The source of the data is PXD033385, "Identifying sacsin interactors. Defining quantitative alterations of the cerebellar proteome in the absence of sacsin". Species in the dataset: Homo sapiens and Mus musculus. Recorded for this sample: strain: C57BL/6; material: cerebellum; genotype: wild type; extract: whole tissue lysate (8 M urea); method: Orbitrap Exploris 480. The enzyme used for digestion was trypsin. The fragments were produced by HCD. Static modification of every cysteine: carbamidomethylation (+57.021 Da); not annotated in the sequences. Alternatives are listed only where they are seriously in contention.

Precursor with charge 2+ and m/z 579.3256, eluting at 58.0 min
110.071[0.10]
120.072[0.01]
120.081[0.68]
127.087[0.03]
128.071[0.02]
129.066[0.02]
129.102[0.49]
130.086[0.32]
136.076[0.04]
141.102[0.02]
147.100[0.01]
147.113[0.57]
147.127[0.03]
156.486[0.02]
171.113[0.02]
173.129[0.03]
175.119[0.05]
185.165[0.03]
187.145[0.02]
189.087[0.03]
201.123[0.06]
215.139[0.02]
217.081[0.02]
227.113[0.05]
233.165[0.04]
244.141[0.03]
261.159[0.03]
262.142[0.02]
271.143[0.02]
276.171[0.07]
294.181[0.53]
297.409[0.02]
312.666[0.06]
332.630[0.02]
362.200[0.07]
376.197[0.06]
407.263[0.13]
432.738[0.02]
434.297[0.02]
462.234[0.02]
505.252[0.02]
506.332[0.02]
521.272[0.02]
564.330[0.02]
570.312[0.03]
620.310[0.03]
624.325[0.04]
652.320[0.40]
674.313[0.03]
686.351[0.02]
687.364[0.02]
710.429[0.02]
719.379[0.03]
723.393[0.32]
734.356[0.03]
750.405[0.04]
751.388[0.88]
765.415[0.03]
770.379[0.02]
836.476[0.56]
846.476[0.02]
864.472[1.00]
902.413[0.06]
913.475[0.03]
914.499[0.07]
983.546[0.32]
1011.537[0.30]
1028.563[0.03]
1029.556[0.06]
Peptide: SRGFGFVLFK
Confidence in the match: high, 99%
Modifications: none | Elemental formula: C57H84N14O12 | Share of listed intensity explained: 85% | Order not fixed by the main ion series: S1-R2, G3-F4
Annotated peaks:
m/z 147.113: y1
m/z 294.181: y2
m/z 407.263: y3
m/z 506.332: y4
m/z 710.429: y6
m/z 914.499: y8
m/z 244.141: b2
m/z 505.252: b5
m/z 652.320: b6
m/z 751.388: b7
m/z 376.197: b7^2+
m/z 864.472: b8
m/z 432.738: b8^2+
m/z 1011.537: b9
m/z 129.102: y1-18
m/z 130.086: y1-17
m/z 276.171: y2-18
m/z 227.113: b2-17
m/z 734.356: b7-17
m/z 624.325: a6
m/z 723.393: a7
m/z 836.476: a8
m/z 983.546: a9
m/z 570.312: precursor-18^2+
m/z 233.165: int(LF-28)
m/z 261.159: int(LF)
m/z 120.081: F immonium